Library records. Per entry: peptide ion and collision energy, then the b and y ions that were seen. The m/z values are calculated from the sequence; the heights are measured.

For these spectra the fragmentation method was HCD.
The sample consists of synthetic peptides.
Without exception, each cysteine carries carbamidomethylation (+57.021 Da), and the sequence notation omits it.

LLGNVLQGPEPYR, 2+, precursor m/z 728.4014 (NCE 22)
175.119(20) y1
227.175(18) b2
398.240(10) b4
435.235(27) y3
497.308(38) b5
610.392(10) b6
615.317(38) y11^2
661.330(32) y5
671.859(10) y12^2
718.352(100) y6
738.451(26) b7
795.472(10) b8
846.410(49) y7
959.495(75) y8
1021.568(9) b10
1058.563(9) y9
1229.627(36) y11

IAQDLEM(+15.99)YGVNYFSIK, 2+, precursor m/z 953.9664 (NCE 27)
147.113(22) y1
185.128(23) b2
260.197(14) y2
313.187(26) b3
347.229(54) y3
428.214(65) b4
494.297(40) y4
541.298(16) b5
619.300(3) y10^2
657.361(26) y5
670.341(15) b6
740.363(2) y12^2
771.404(56) y6
797.877(2) y13^2
817.376(15) b7
861.906(17) y14^2
870.472(16) y7
897.424(9) y15^2
927.493(100) y8
980.439(11) b8
1037.461(6) b9
1090.557(64) y9
1136.529(7) b10
1237.592(52) y10
1250.572(4) b11
1366.635(57) y11
1413.635(6) b12
1479.719(19) y12
1560.704(2) b13
1594.746(25) y13
1722.804(3) y14

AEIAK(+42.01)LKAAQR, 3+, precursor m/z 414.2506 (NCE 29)
175.119(6) y1
201.087(29) b2
287.177(2) y5^2
303.178(2) y2
314.171(2) b3
343.719(3) y6^2
374.215(7) y3
428.772(33) y7^2
445.252(25) y4
464.290(86) y8^2
520.832(100) y9^2
573.347(31) y5
585.354(18) y10^2
686.431(33) y6
856.536(8) y7
927.573(5) y8

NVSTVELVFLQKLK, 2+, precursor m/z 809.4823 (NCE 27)
147.113(16) y1
214.119(65) b2
260.197(14) y2
301.151(13) b3
388.292(13) y3
402.198(8) b4
501.267(8) b5
516.350(18) y4
559.353(1) y9^2
608.887(4) y10^2
629.434(20) y5
630.309(13) b6
659.411(17) y11^2
702.927(100) y12^2
743.393(15) b7
752.461(12) y13^2
776.503(51) y6
842.462(12) b8
875.571(46) y7
988.655(39) y8
1102.614(4) b10
1117.698(75) y9
1216.766(30) y10
1230.673(2) b11
1317.814(24) y11
1404.846(63) y12
1471.852(6) b13

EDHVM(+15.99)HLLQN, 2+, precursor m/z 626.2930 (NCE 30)
133.061(27) y1
261.119(97) y2
374.203(23) y3
382.136(33) b3
383.153(35) b6^2
439.695(92) b7^2
481.204(19) b4
496.237(68) b8^2
504.258(25) y8^2
560.266(100) b9^2
624.346(8) y5
628.240(22) b5
765.298(57) b6
771.382(12) y6
878.383(61) b7
991.467(90) b8
1119.525(10) b9

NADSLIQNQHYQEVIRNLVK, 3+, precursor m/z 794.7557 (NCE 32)
147.113(12) y1
186.087(91) b2
246.181(6) y2
301.114(26) b3
359.265(2) y3
388.146(27) b4
421.285(1) y7^2
473.308(5) y4
501.230(16) b5
614.314(5) b6
629.409(14) y5
631.367(5) y10^2
699.896(17) y11^2
742.493(12) y6
763.926(11) y12^2
820.947(44) y13^2
841.562(11) y7
884.976(71) y14^2
941.518(100) y15^2
955.479(2) b16^2
970.604(12) y8
984.474(3) b9
998.060(34) y16^2
1012.501(5) b17^2
1041.576(58) y17^2
1069.043(3) b18^2
1099.090(77) y18^2
1118.577(2) b19^2
1134.608(10) y19^2
1261.726(19) y10
1398.785(10) y11
1526.844(3) y12
1640.887(5) y13
1768.945(2) y14